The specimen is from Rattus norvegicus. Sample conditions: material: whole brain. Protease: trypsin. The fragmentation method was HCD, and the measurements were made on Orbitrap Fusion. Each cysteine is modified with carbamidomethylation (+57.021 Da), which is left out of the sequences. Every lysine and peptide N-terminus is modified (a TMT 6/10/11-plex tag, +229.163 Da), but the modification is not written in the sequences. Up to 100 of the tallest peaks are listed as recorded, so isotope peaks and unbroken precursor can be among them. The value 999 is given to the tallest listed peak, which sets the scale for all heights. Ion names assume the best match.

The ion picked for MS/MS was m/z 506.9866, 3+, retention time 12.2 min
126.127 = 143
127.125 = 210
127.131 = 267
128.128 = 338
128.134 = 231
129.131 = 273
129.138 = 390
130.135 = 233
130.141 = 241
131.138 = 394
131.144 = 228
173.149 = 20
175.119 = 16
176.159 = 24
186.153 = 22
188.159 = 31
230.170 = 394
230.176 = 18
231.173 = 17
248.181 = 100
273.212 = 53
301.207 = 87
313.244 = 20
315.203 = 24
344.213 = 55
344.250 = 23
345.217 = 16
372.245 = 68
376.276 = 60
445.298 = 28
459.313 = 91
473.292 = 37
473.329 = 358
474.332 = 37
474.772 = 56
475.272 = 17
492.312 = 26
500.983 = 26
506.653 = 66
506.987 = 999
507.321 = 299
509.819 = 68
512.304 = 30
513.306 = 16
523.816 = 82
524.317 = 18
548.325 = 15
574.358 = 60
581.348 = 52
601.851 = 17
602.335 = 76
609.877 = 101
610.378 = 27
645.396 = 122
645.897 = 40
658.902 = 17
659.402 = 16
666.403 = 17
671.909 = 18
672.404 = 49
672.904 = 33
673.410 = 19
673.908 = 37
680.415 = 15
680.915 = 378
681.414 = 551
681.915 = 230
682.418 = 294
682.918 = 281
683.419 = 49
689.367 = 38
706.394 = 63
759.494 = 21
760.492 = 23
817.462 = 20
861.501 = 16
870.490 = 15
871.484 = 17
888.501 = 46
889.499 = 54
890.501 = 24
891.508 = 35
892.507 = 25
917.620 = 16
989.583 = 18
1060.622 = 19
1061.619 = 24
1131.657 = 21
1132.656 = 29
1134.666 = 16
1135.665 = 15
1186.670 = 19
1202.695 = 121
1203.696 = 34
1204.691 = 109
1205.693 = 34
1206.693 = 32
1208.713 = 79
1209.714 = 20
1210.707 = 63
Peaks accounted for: 126.127 is tag reporter, 127.125 is tag reporter, 127.131 is tag reporter, 128.128 is tag reporter, 128.134 is tag reporter, 129.131 is tag reporter, 129.138 is tag reporter, 130.135 is tag reporter, 130.141 is tag reporter, 131.138 is tag reporter, 131.144 is tag reporter, 230.170 is intact tag, 231.173 is intact tag iso1, 273.212 is a1+, 301.207 is b1+, 344.250 is a2+, 372.245 is b2+, 376.276 is y1+, 445.298 is a3+, 459.313 is y4++, 473.292 is b3+, 473.329 is y2+, 474.332 is y2+ iso1, 500.983 is parent-H2O+++, 506.987 is parent+++, 507.321 is parent+++ iso1, 523.816 is b6++, 524.317 is b6++ iso1, 574.358 is y6++, 602.335 is b4+, 609.877 is y7++, 610.378 is y7++ iso1, 689.367 is b5+, 917.620 is y4+
Candidates, best first:
  AATESKPK | 99%
Mods: only the fixed ones | Residues whose order the peaks leave open: none